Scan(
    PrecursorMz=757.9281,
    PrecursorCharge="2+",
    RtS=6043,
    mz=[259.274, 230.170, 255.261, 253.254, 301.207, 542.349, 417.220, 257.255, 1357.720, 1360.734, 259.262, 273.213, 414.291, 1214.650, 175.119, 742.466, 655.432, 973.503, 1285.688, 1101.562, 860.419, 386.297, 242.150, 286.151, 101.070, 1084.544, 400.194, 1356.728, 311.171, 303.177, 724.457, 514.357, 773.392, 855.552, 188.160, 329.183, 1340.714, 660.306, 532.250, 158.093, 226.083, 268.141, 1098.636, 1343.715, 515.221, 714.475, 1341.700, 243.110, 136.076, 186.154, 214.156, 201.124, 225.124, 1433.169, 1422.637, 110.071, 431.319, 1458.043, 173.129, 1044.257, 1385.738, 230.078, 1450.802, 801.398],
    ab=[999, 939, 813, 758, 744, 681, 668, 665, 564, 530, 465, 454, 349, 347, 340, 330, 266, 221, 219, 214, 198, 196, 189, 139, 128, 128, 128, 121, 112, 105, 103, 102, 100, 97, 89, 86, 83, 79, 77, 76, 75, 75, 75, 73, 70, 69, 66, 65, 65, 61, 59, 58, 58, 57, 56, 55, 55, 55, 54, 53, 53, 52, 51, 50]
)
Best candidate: [+229.1629]-AIQLSLQDNQR (99%)
Elemental formula: C61[13C]4H112N19[15N]O21 | Matched intensity: 56% | Cleavages seen: 10 of 10 | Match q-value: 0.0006 | Organism: Mytilus galloprovincialis | Order not fixed by the main ion series: none
Explained peaks:
intact tag	230.170
b1	301.207
b3	542.349
y3	417.220
a1	273.213
b2	414.291
y10	1214.650
y1	175.119
b5	742.466
b4	655.432
y8	973.503
y9	1101.562
y7	860.419
a2	386.297
int. IQ	242.150
y2-NH3	286.151
imm(Q)	101.070
y9-NH3	1084.544
y3-NH3	400.194
int. QLS-H2O	311.171
y2	303.177
b5-H2O	724.457
a3	514.357
y6	773.392
b6	855.552
int. QLS	329.183
y5	660.306
y4	532.250
y1-NH3	158.093
b8	1098.636
y4-NH3	515.221
a5	714.475
int. NQ	243.110
int. IQ-CO	214.156
int. LS	201.124
int. LS-CO	173.129
int. DN	230.078

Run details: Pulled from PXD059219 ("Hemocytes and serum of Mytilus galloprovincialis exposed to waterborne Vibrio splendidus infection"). Sample organism: Mytilus galloprovincialis. Sample details: run type: fraction series; material: hemocytes; tmt mix: 5 control and 5 Vibrio splendidus infected pools; fraction: high pH fraction 5. The digestion used trypsin. Mass spectrometer used: LTQ Orbitrap Elite.